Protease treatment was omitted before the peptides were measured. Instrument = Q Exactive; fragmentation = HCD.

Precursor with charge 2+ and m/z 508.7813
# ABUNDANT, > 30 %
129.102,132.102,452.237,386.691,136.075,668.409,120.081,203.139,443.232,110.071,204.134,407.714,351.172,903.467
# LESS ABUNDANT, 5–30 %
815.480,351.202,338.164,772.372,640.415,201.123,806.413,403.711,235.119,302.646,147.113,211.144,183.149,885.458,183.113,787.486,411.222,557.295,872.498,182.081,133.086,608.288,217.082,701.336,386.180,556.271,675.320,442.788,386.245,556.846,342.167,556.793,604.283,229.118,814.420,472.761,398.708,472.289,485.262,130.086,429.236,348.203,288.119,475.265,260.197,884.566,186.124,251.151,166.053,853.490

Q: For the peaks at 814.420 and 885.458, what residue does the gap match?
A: The peaks are 71.038 apart, matching alanine (A) with residue mass 71.037.

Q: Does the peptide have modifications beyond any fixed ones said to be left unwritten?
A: No modifications to list.

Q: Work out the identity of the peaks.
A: y1 (132.102), y8^2 (452.237), y2 (203.139), b8^2 (443.232), immonium H (110.071), b7^2 (407.714), y8 (903.467), y7 (806.413), y7^2 (403.711), b2 (211.144), a2 (183.149), b8 (885.458), int(PHLHSE) (701.336), y5 (556.271), b7 (814.420), b7-H2O^2 (398.708), int(PHLH) (485.262), b3 (348.203), int(SEA) (288.119)

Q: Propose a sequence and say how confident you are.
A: IPHLHSEAL
Confidence: confident, 99%

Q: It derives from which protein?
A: Vacuolar protein sorting-associated protein 8 homolog (VPS8, Q8N3P4), residues 1161 to 1169.

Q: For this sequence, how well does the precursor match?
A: Calc. m/z 508.7798, error +2.9 ppm.